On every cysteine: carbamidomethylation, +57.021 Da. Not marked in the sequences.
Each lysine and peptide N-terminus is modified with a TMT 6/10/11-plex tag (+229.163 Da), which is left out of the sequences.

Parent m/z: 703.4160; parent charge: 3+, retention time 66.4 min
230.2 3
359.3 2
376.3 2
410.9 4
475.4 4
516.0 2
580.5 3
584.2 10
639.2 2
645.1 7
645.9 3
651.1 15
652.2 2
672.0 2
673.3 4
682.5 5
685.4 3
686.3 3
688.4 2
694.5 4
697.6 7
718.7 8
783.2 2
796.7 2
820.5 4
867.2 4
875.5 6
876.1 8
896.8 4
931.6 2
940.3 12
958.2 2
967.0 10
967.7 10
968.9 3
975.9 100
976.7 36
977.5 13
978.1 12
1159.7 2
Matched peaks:
  376.3 y1+
  820.5 y3+
  410.9 y3++
  475.4 y4++
  718.7 y6++
  875.5 y9++
  584.2 y9+++
  673.3 b4+
  1159.7 b6+
  580.5 b6++
  645.1 b7++
  697.6 parent-H2O+++
Matches:
#1 EGQEKEESKK	90%
Modifications: only the fixed ones | Molecular formula: C80[13C]16H162N18[15N]4O29 | Mass error: -1.6 ppm | Explained intensity: 18% | Protein match: Proteasome 26S subunit, non-ATPase 7 (Psmd7, D4AEH3) | Position in protein: 295-304 | Protein's organism: Rattus norvegicus | Precursor neutral mass: 2107.226 Da | Residues the ladder does not order: G2-E4, K5-E6, S8-K9

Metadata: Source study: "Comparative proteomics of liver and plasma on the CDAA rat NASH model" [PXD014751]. Sampled organism(s): Rattus norvegicus. Liver homogenised, or plasma depleted of six abundant proteins; SDS denaturation, TCEP/iodoacetamide, acetone precipitation, trypsin/LysC digest, TMT labelling, high-pH reversed-phase fractionation into 8 fractions; nanoLC C18 75 cm, Orbitrap Fusion Lumos SPS-MS3. Sample details: strain: Han Wistar (RjHan:WI); time: 12 weeks on diet; diet: CDAA and CSAA animals mixed in one TMT plex. The proteins were cleaved with trypsin. MS instrument: Orbitrap Fusion Lumos | fragmentation: CID. MS2 resolution: low (0.5 m/z tolerance).